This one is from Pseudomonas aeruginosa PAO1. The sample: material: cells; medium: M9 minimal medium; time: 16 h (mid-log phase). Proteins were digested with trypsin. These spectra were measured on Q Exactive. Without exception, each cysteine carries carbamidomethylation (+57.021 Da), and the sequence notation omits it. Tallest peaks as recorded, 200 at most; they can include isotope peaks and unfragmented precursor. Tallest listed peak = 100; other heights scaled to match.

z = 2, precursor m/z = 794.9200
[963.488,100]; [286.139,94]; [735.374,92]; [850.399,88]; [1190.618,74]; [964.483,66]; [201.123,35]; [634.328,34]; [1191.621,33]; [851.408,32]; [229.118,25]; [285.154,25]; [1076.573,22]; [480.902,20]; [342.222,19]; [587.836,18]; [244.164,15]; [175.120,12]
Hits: {"DLGINLIDTAPAYGR": "confident, 99%"}
Formula: C70H113N19O23 | Calculated monoisotopic mass: 1587.8257 Da | Backbone bonds with an ion: 9 of 14 | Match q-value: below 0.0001 | Protein's organism: Pseudomonas aeruginosa | Precursor neutral mass: 1587.825 Da
Peak labels: 175.120 y1, 201.123 a2, 229.118 b2, 285.154 int. GIN, 286.139 b3, 634.328 y6, 735.374 y7, 850.399 y8, 851.408 y8 iso1, 963.488 y9, 964.483 y9 iso1, 1076.573 y10, 1190.618 y11, 1191.621 y11 iso1